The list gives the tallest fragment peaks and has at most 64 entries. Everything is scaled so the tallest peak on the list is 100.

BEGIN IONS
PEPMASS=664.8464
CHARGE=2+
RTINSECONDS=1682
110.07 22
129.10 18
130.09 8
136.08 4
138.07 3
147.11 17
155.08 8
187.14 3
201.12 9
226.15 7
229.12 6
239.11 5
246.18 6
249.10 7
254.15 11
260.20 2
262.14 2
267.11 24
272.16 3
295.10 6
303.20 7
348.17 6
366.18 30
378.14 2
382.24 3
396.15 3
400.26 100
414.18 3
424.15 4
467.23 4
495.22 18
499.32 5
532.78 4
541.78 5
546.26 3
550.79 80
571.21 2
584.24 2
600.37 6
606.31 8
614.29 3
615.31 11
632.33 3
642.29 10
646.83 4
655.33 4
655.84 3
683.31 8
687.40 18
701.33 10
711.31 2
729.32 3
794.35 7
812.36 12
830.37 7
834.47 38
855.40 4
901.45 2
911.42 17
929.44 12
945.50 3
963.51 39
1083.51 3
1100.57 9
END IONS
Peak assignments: y4 400.26; y10 2+ 550.79; y9 963.51; y8 834.47; b3 366.18; internal-EH 267.11; imm. H 110.07; y7 687.40; b4 495.22; y1-H2O 129.10; b8-H2O 911.42; y1 147.11; b7-H2O 812.36; b8 929.44; y11 2+ 615.31; internal-VPG 254.15; b5 642.29; a6 701.33; y10 1100.57; a2 201.12; y1-NH3 130.09; y11-H2O 2+ 606.31; internal-PG 155.08; internal-EH-H2O 249.10; b7 830.37; y3 303.20; b3-H2O 348.17; y2 246.18; y6 600.37; b2 229.12; internal-EH-CO 239.11; y5 499.32; y10-H2O 2+ 541.78; a4 467.23; b6 729.32; internal-HEF 414.18; precursor-H2O 2+ 655.84; y4-H2O 382.24; internal-EHE 396.15; b10 1083.51; a5 614.29; y9-H2O 945.50; b6-H2O 711.31; internal-EHE-H2O 378.14
Candidate peptides:
1. VEHEFSTVPGVK (0.99)
Mods: none; Monoisotopic mass: 1327.6772 Da; Precursor mass error: +0.8 ppm; Share of listed intensity explained: 89%; Cleavages seen: 11 of 11; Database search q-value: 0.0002; From protein: DNA-directed RNA polymerase subunit alpha (rpoA, A0A2G8I966); Residues: 62-73; Organism: Prevotella intermedia

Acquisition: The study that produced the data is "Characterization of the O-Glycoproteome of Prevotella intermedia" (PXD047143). The sample originates from Prevotella intermedia ATCC 25611 = DSM 20706. The sample: strain: ATCC 25611. Enzyme used for proteolysis: trypsin. Analysis was carried out on Orbitrap Fusion Lumos.